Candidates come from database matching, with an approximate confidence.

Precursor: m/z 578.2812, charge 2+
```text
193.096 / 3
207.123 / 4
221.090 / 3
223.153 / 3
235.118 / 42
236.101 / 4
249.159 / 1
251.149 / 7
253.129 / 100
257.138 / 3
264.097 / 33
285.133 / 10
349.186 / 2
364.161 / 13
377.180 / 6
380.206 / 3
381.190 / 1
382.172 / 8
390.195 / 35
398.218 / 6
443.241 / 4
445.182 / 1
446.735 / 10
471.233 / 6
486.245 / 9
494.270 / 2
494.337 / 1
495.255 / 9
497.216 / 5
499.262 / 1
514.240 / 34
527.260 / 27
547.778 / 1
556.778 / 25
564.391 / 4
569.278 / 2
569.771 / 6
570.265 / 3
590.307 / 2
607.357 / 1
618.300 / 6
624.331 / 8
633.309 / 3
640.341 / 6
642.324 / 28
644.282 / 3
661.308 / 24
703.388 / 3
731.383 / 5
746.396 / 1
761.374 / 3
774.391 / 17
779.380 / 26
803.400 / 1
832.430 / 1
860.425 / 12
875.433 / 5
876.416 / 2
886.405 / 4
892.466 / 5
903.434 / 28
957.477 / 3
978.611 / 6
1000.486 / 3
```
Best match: [+43.0058]-GYLHFLEPH, probability 99%
Chemical formula: C55H74N14O14
Calculated mass: 1154.5509 Da
Precursor error: -2.6 ppm
Protein match: Kinesin-like protein KIF1A (KIF1A, Q12756)
Residues: 1580-1588
Protein's organism: Homo sapiens
Precursor neutral mass: 1154.548 Da
Order taken from the database: G1-Y2
Annotated peaks:
| m/z | ion |
|---|---|
| 223.153 | int. LH-CO |
| 235.118 | y2-H2O |
| 236.101 | a2 |
| 251.149 | int. LH |
| 253.129 | y2 |
| 257.138 | int. HF-CO |
| 264.097 | b2 |
| 285.133 | int. HF |
| 349.186 | a3 |
| 364.161 | y3-H2O |
| 377.180 | b3 |
| 381.190 | y6-H2O++ |
| 382.172 | y3 |
| 390.195 | y6++ |
| 398.218 | int. LHF |
| 446.735 | y7++ |
| 486.245 | a4 |
| 495.255 | y4 |
| 514.240 | b4 |
| 527.260 | int. HFLE |
| 569.278 | parent-H2O++ |
| 569.771 | parent-NH3++ |
| 633.309 | a5 |
| 642.324 | y5 |
| 661.308 | b5 |
| 746.396 | a6 |
| 761.374 | y6-H2O |
| 774.391 | b6 |
| 779.380 | y6 |
| 892.466 | y7 |
| 903.434 | b7 |
| 1000.486 | b8 |

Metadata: Origin (species): Homo sapiens. Experimental condition: strain: BT-474; material: cultured breast cancer cells; extract: full proteome, hydrophilic strong anion exchange fractionation; fraction: 23. Fragmentation = HCD.